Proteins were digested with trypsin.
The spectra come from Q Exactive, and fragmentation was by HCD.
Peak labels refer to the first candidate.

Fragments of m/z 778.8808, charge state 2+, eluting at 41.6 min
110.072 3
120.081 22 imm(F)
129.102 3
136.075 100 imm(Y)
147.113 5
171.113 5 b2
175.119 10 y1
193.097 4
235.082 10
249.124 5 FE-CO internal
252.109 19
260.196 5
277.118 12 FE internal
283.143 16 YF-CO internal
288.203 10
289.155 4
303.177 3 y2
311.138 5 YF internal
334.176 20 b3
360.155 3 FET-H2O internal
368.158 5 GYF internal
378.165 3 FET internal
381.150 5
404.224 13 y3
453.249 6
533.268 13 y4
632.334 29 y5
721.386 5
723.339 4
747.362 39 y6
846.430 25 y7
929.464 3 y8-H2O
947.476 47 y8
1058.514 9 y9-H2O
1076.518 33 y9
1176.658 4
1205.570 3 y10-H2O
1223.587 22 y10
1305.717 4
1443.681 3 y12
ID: LGYFETVDVETQR, 99%
Modified residues: none
Share of listed intensity explained: 83%
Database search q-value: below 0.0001
Observed mass: 1555.747 Da
Residues the ladder does not order: none